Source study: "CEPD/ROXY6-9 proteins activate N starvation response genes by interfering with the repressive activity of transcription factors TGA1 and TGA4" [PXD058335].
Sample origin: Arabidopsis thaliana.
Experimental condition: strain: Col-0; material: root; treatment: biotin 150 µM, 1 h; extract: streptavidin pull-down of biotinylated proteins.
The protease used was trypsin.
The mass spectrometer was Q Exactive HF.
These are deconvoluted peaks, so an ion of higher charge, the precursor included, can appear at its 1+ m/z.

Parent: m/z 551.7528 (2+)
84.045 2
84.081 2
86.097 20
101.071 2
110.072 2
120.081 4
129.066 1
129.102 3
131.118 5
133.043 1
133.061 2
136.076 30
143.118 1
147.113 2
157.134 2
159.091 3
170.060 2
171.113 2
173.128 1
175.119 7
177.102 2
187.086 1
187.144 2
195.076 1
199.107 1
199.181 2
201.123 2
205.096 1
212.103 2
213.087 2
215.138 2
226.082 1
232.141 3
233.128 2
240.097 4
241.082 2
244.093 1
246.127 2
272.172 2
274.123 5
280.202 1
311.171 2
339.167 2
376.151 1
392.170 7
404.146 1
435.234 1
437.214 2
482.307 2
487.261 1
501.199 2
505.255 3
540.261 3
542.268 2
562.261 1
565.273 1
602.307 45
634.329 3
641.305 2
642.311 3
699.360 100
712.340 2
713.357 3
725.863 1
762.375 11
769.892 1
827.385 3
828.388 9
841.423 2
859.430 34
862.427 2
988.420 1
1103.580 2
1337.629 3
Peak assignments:
y1 175.119
y2 232.141
y3 392.170
y4 505.255
y5 602.307
y6 699.360
y7 862.427
b2 241.082
b3 404.146
b4 501.199
a1 84.045
a2 213.087
a3 376.151
int. LC(+57.02)-28 246.127
int. LC(+57.02) 274.123
immonium L/I 86.097
immonium Q 101.071
immonium C(cam) 133.043
immonium Y 136.076
Proposed peptide: (-17.03)-QEYPPLC(+57.02)GR - very high, 99%
Modified residues: cyclisation to pyroglutamate on the N-terminus and carbamidomethylation on C7 | Elemental formula: C48H71N13O15S | Calculated mass: 1101.4913 Da | Precursor error: -0.3 ppm | Matched intensity: 60% | Backbone bonds with an ion: 7 of 8 | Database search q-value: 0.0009 | Stretches of unproven order: Q1-E2